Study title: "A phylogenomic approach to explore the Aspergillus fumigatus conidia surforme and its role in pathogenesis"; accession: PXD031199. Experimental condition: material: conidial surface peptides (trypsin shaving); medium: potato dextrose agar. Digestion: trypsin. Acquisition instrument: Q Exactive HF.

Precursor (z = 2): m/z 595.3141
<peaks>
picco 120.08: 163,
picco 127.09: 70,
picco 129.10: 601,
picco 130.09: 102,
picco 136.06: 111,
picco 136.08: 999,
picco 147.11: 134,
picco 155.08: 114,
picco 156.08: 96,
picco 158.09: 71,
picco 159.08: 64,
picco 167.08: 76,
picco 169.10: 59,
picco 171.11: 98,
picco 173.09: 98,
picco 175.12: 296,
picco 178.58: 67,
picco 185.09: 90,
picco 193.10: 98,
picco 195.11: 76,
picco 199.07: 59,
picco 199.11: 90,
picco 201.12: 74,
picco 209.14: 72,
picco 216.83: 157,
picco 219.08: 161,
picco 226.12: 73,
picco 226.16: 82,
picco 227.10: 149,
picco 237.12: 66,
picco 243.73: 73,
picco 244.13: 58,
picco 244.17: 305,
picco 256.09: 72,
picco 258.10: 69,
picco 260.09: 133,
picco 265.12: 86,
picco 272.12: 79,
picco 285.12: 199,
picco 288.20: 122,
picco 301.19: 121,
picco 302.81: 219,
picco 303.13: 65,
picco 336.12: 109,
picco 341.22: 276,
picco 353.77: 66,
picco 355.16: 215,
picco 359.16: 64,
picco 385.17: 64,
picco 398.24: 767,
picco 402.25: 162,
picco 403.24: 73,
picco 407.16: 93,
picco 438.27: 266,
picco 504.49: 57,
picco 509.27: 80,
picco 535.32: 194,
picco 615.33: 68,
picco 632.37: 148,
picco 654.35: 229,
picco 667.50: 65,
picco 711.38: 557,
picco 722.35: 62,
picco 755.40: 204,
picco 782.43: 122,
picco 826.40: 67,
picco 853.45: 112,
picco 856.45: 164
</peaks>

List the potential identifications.
IGYTTGAQPGPK, 99%

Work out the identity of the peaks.
147.11 is y1 | 244.17 is y2 | 301.19 is y3 | 398.24 is y4 | 654.35 is y7 | 755.40 is y8 | 856.45 is y9 | 171.11 is b2 | 129.10 is y1-H2O | 130.09 is y1-NH3 | 226.16 is y2-H2O | 509.27 is y5-NH3 | 136.08 is Imm-Y
Looks chimeric with: STM(+15.99)AAPPDNLR [z=2] - 175.12 is y1 | 288.20 is y2 | 336.12 is b3 | 402.25 is y3 | 407.16 is b4 | 711.38 is y6 | 853.45 is y8